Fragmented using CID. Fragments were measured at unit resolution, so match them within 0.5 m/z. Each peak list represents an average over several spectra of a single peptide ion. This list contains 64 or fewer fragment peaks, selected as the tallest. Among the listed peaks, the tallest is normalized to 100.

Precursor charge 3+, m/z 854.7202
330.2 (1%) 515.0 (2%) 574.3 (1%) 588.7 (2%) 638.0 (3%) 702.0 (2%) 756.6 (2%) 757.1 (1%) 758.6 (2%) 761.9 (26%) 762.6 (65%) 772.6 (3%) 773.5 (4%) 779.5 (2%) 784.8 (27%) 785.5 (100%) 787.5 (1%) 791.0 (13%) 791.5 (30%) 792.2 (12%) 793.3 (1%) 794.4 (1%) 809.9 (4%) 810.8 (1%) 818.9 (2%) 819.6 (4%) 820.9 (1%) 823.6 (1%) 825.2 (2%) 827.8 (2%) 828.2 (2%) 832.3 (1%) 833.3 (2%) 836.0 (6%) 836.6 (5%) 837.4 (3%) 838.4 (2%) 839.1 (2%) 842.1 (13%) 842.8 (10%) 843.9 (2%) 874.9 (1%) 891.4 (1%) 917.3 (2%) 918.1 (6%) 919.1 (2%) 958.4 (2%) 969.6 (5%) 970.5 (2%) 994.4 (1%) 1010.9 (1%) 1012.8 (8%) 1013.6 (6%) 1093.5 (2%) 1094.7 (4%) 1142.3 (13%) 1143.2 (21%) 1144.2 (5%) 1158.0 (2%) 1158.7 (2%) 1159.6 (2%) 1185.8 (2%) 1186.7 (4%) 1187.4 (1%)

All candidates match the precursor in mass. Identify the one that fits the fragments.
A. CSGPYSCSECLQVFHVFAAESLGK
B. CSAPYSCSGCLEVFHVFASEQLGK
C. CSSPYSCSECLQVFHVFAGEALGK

Final answer: C, CSSPYSCSECLQVFHVFAGEALGK. Totals of matched b and y ions: 6 for A, 4 for B and 17 for C.

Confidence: 99%
Assignments: 638.0: y12^2 | 762.6: y21^3 | 785.5: y22-H2O^3 | 791.5: y22^3 | 809.9: y15^2 | 836.6: b15^2 | 918.1: y17^2 | 969.6: y18^2 | 1094.7: y20^2 | 1142.3: b11-H2O | 1143.2: y21^2 | 1186.7: y22^2